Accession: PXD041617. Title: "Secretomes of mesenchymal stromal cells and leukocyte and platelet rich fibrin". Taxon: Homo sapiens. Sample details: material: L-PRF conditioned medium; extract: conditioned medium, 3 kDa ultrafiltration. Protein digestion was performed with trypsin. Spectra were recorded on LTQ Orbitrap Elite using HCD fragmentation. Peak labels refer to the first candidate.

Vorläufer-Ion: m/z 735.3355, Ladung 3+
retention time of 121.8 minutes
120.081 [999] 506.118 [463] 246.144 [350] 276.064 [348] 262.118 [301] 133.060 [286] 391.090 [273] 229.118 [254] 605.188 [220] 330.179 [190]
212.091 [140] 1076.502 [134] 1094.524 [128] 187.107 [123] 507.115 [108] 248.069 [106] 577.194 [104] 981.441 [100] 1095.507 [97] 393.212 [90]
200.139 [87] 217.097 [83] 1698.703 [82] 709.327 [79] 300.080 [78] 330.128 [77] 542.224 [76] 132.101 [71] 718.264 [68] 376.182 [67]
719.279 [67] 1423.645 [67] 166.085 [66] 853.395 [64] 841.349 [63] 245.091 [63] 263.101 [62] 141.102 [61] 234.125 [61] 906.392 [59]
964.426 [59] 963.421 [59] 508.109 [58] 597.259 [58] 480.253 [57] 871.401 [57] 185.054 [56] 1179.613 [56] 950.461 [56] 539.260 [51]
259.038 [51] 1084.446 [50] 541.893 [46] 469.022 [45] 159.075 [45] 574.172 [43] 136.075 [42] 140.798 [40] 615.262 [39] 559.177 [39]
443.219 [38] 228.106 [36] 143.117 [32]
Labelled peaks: 132.10 is y1+, 246.14 is y2+, 393.21 is y3+, 276.06 is b2+, 391.09 is b3+, 506.12 is b4+, 605.19 is b5+, 718.26 is b6+, 1698.70 is b16+, 906.39 is b17++, 229.12 is y2-NH3+, 376.18 is y3-NH3+, 841.35 is b16-NH3++, 248.07 is a2+, 577.19 is a5+, 159.08 is internal GT, 234.13 is internal FN-CO, 262.12 is internal FN, 330.13 is internal DDV, 480.25 is internal LQTH, 120.08 is Imm-F
Best candidate: DC(cam)DDVLQTHPSGTQSGIFNI
P(correct): 99%
Not ruled out: none found
Elemental formula: C92H142N26O35S
Error: -0.2 ppm
Cleavages seen: 9 of 19
Protein match: Fibrinogen alpha chain (FGA, P02671)
Residues: 631-650
Taxon: Homo sapiens
Cleavage: one end was not made by the enzyme
Order taken from the database: D1-C2, Q7-G16